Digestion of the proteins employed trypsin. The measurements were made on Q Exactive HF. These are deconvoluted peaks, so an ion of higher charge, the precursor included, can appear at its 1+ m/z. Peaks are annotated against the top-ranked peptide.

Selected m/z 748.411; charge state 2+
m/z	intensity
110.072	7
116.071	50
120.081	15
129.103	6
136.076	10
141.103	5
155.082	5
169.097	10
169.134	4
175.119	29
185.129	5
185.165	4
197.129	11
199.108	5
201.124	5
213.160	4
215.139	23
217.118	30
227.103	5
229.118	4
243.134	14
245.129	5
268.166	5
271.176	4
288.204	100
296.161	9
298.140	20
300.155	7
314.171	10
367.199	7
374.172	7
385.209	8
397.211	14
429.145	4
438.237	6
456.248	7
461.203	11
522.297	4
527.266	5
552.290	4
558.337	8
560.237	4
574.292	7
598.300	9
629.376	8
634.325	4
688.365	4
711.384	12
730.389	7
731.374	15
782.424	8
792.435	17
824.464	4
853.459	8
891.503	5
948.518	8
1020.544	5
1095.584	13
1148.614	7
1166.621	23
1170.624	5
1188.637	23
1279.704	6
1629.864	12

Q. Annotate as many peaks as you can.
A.
y1+	116.071
y2+	217.118
b2+	243.134
b3+	314.171
b4+	385.209
b5+	456.248
b9+	948.518
b10+	1095.584
b11+	1166.621
b12+	1279.704
y2-H2O+	199.108
b3-H2O+	296.161
b4-H2O+	367.199
b5-H2O+	438.237
b11-H2O+	1148.614
a2+	215.139
imm(H)	110.072
imm(F)	120.081

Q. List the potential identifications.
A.
#1 ELAAAILEHFAITP, probability 99%

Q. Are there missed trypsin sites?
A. The peptide contains none.